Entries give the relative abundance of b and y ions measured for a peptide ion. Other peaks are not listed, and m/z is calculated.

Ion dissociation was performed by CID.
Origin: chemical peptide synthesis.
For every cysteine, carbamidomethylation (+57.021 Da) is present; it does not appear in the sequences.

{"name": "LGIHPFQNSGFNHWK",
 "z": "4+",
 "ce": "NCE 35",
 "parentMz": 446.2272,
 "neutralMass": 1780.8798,
 "ms2": [[556.9392, 100, "y14+++"], [537.9320, 16, "y13+++"], [681.3229, 15, "y11++"], [454.5510, 11, "y11+++"], [500.2373, 7, "y12+++"], [421.2558, 5, "b4"], [495.2330, 4, "y8++"], [333.1921, 3, "y2"], [438.2116, 2, "y7++"], [559.2623, 2, "y9++"], [584.2939, 2, "y4"], [394.6956, 2, "y6++"], [788.3839, 2, "y6"], [171.1128, 2, "b2"], [397.2214, 1, "b7++"], [632.7965, 1, "y10++"], [422.2001, 1, "y10+++"], [470.2510, 1, "y3"], [483.9056, 1, "b13+++"], [749.8524, 1, "y12++"], [731.3624, 1, "y5"], [526.2696, 1, "b10++"], [366.1848, 1, "y5++"], [292.6506, 1, "y4++"], [497.7589, 1, "b9++"], [235.6292, 1, "y3++"], [875.4158, 1, "y7"], [518.3085, 1, "b5"], [211.1315, 1, "b4++"], [725.3547, 1, "b13++"], [373.1773, 1, "y9+++"], [263.4661, 1, "y6+++"], [665.3770, 1, "b6"], [793.4355, 1, "b7"], [147.1128, 1, "y1"], [989.4588, 1, "y8"], [656.8253, 1, "b12++"], [284.1969, 1, "b3"], [599.8038, 1, "b11++"], [1051.5320, 1, "b10"], [806.3944, 1, "y13++"], [330.4911, 1, "y8+++"], [244.4590, 1, "y5+++"], [1117.5173, 1, "y9"], [195.4362, 1, "y4+++"], [907.4785, 1, "b8"], [167.0997, 1, "y2++"], [1198.6003, 1, "b11"], [157.4219, 1, "y3+++"], [818.3944, 1, "b14++"]]}

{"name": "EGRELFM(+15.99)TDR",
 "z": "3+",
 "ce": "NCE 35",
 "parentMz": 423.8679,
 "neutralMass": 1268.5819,
 "ms2": [[538.2290, 100, "y4"], [391.1936, 73, "y3"], [269.6181, 47, "y4++"], [366.6874, 7, "b6++"], [399.6944, 7, "y6++"], [685.2974, 6, "y5"], [290.1459, 5, "y2"], [440.2051, 3, "b7++"], [585.2991, 3, "b5"], [175.1190, 2, "y1"], [732.3675, 2, "b6"], [548.2424, 2, "b9++"], [196.1004, 2, "y3++"], [187.0713, 1, "b2"], [570.7770, 1, "y9++"], [293.1532, 1, "b5++"], [236.6112, 1, "b4++"], [879.4029, 1, "b7"], [798.3815, 1, "y6"], [490.7289, 1, "b8++"]]}

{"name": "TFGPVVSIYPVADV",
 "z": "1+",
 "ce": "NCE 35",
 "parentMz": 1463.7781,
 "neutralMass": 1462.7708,
 "ms2": [[663.3348, 100, "y6"], [1215.6620, 96, "y12"], [964.5139, 92, "b9"], [1231.6721, 76, "b12"], [1346.6991, 75, "b13"], [500.2715, 61, "y5"], [1160.6350, 47, "b11"], [863.4509, 42, "y8"], [801.4505, 32, "b8"], [601.3344, 27, "b6"], [1158.6405, 22, "y11"], [962.5193, 18, "y9"], [688.3665, 15, "b7"], [502.2660, 10, "b5"], [776.4189, 9, "y7"], [1061.5667, 5, "b10"], [1061.5878, 5, "y10"], [1362.7303, 4, "y13"]]}

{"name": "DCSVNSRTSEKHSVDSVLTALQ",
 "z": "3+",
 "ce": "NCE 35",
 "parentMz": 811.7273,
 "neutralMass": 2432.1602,
 "ms2": [[1144.0527, 100, "b21++"], [1087.5107, 63, "b20++"], [1001.4684, 23, "b18++"], [1051.9922, 17, "b19++"], [757.3965, 14, "y14++"], [944.9263, 12, "b17++"], [794.3626, 8, "b14++"], [1079.5586, 8, "y20++"], [851.8761, 7, "b15++"], [1136.4636, 5, "b10"], [260.1605, 3, "y2"], [744.8284, 2, "b13++"], [986.5084, 2, "y18++"], [1007.4211, 2, "b9"], [432.2453, 2, "y4"], [545.3293, 2, "y5"], [731.4298, 2, "y7"], [895.3922, 2, "b16++"], [929.4869, 1, "y17++"], [649.3591, 1, "y12++"], [276.0649, 1, "b2"], [1032.5571, 1, "y10"], [644.3978, 1, "y6"], [331.1976, 1, "y3"], [585.3117, 1, "y11++"], [663.2403, 1, "b6"], [920.3890, 1, "b8"], [632.7830, 1, "b11++"], [1036.0426, 1, "y19++"], [568.7355, 1, "b10++"], [846.4567, 1, "y8"], [576.2083, 1, "b5"], [819.3414, 1, "b7"], [885.9709, 1, "y16++"], [1264.5586, 1, "b11"], [363.0969, 1, "b3"], [504.2142, 1, "b9++"], [1159.5739, 1, "y21++"], [1169.6161, 1, "y11"], [462.1653, 1, "b4"], [410.1743, 1, "b7++"], [460.6982, 1, "b8++"], [1297.7111, 1, "y12"], [1587.7180, 1, "b14"]]}

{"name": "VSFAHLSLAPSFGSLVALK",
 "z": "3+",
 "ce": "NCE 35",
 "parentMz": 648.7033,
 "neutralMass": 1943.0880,
 "ms2": [[509.8002, 100, "y10++"], [926.5094, 69, "b9"], [629.3350, 29, "b12++"], [687.4399, 22, "y7"], [630.4185, 19, "y6"], [834.5084, 18, "y8"], [1018.5931, 17, "y10"], [555.8007, 16, "b11++"], [463.7584, 11, "b9++"], [545.3188, 7, "y11++"], [855.4723, 7, "b8"], [899.4985, 6, "b18++"], [921.5404, 5, "y9"], [512.2847, 4, "b10++"], [807.4379, 4, "b16++"], [842.9565, 4, "b17++"], [879.5011, 4, "y17++"], [417.7578, 3, "y8++"], [601.8608, 3, "y12++"], [923.0171, 2, "y18++"], [430.3024, 2, "y4"], [331.2340, 2, "y3"], [543.3865, 2, "y5"], [757.9037, 2, "b15++"], [428.2398, 2, "b8++"], [701.3617, 2, "b14++"], [701.9188, 2, "y14++"], [1110.5942, 1, "b11"], [542.2722, 1, "b5"], [405.2133, 1, "b4"], [742.3882, 1, "b7"], [655.3562, 1, "b6"], [260.1969, 1, "y2"], [805.9669, 1, "y16++"], [371.6978, 1, "b7++"], [1289.7463, 1, "y13"], [334.1761, 1, "b3"], [1023.5622, 1, "b10"], [1089.6302, 1, "y11"], [461.2738, 1, "y9++"], [187.1077, 1, "b2"], [272.1969, 1, "y5++"], [328.1818, 1, "b6++"], [1401.7162, 1, "b14"], [1257.6626, 1, "b12"]]}

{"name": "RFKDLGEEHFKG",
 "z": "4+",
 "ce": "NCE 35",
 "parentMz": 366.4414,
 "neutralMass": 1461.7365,
 "ms2": [[402.1878, 100, "y7++"], [458.7298, 63, "y8++"], [274.1530, 55, "b4++"], [432.2718, 34, "b3"], [304.1768, 33, "b2"], [351.2027, 25, "y3"], [423.7271, 19, "b7++"], [244.6344, 19, "y4++"], [516.2433, 19, "y9++"], [330.6950, 18, "b5++"], [309.1557, 16, "y5++"], [556.7778, 15, "b9++"], [488.2484, 15, "b8++"], [488.2616, 15, "y4"], [547.2987, 12, "b4"], [306.1556, 9, "y8+++"], [803.3682, 7, "y7"], [630.3120, 6, "b10++"], [204.1343, 6, "y2"], [617.3042, 5, "y5"], [249.4538, 5, "y6+++"], [183.1044, 4, "b4+++"], [344.4979, 4, "y9+++"], [463.2421, 4, "b11+++"], [371.5210, 3, "b9+++"], [420.5438, 3, "b10+++"], [216.6395, 3, "b3++"], [359.2057, 2, "b6++"], [373.6770, 2, "y6++"], [746.3468, 2, "y6"], [268.4609, 1, "y7+++"], [436.2191, 1, "y11+++"], [387.1963, 1, "y10+++"], [282.8205, 1, "b7+++"], [660.3828, 1, "b5"], [580.2908, 1, "y10++"], [653.8250, 1, "y11++"], [325.8347, 1, "b8+++"], [717.4042, 1, "b6"], [206.4396, 1, "y5+++"], [163.4254, 1, "y4+++"], [694.3595, 1, "b11++"], [144.7621, 1, "b3+++"]]}

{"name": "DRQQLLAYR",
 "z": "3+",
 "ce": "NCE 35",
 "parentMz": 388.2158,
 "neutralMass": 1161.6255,
 "ms2": [[377.7140, 100, "b6++"], [409.2194, 89, "y3"], [522.3035, 74, "y4"], [321.1719, 56, "b5++"], [641.3365, 25, "b5"], [413.2325, 25, "b7++"], [528.2525, 23, "b4"], [338.1823, 19, "y2"], [261.6554, 19, "y4++"], [264.6299, 8, "b4++"], [635.3875, 5, "y5"], [318.1974, 5, "y5++"], [524.3065, 3, "y8++"], [175.1190, 2, "y1"], [400.1939, 2, "b3"], [205.1133, 2, "y3++"], [272.1353, 1, "b2"], [446.2560, 1, "y7++"], [494.7642, 1, "b8++"], [754.4206, 1, "b6"], [200.6006, 1, "b3++"], [763.4461, 1, "y6"], [825.4577, 1, "b7"]]}

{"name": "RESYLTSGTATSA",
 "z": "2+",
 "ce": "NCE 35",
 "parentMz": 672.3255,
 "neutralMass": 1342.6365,
 "ms2": [[627.8017, 100, "b12++"], [584.2856, 55, "b11++"], [1066.5164, 42, "b10"], [649.3304, 33, "b5"], [1167.5641, 33, "b11"], [750.3781, 27, "b6"], [594.2729, 21, "y7"], [695.3206, 18, "y8"], [995.4792, 17, "b9"], [536.2463, 15, "b4"], [837.4101, 13, "b7"], [808.4047, 12, "y9"], [507.2409, 10, "y6"], [278.1347, 9, "y3"], [533.7618, 8, "b10++"], [894.4316, 5, "b8"], [286.1510, 5, "b2"], [498.2433, 4, "b9++"], [349.1718, 3, "y4"], [450.2195, 3, "y5"], [1058.5000, 3, "y11"], [419.2087, 2, "b7++"], [373.1830, 2, "b3"], [971.4680, 1, "y10"], [447.7194, 1, "b8++"], [1254.5961, 1, "b12"]]}